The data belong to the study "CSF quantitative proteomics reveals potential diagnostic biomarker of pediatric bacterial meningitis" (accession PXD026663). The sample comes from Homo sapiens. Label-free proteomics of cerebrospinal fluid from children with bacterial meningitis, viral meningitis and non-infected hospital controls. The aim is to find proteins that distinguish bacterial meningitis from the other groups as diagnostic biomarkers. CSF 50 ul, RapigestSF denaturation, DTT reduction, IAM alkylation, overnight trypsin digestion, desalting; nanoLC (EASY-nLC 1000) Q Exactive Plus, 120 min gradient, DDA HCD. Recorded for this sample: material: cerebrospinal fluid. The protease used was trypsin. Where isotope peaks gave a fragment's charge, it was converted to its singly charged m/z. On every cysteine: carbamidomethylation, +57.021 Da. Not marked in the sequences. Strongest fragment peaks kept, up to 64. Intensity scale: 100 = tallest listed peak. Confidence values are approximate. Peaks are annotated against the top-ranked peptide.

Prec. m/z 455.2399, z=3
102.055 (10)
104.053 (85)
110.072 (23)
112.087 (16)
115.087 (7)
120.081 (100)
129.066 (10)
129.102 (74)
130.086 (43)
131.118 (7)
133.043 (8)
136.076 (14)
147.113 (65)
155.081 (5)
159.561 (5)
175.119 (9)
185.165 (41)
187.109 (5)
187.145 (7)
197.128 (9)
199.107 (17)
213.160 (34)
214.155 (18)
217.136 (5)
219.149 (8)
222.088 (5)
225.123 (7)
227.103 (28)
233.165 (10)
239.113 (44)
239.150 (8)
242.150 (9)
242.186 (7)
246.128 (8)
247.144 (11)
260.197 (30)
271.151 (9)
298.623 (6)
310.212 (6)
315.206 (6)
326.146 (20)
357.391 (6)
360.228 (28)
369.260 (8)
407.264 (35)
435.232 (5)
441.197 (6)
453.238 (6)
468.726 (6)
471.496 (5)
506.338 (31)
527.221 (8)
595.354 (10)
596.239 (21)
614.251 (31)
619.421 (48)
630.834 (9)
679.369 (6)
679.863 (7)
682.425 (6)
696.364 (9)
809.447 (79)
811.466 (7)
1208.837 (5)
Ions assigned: y1 +K 147.113, y2 +L 260.197, y3 +F 407.264, y4 +V 506.338, y5 +L 619.421, y5^2 310.212, b2 +TH 239.113, b3 +S 326.146, b5 +SN 527.221, b6 +S 614.251, y1-18 129.102, y1-17 130.086, y2-18 242.186, b6-18 596.239, b6-18^2 298.623, int LV-28 185.165, int LV 213.160, int VF-28 219.149, int VF 247.144, int LVF 360.228, imm(M) 104.053, imm(H) 110.072, imm(F) 120.081
What it could be:
  THSSNSMLVFLK 99%
PTMs: none; Chemical formula: C60H98N16O18S; Monoisotopic mass: 1362.6966 Da; Mass error: +1.0 ppm; Intensity explained: 66%; From protein: Dyslexia-associated protein KIAA0319-like protein (KIAA0319L, Q8IZA0); Residues: 121-132; Taxon: Homo sapiens; Neutral mass: 1362.698 Da; Residues the ladder does not order: T1-H2, S4-N5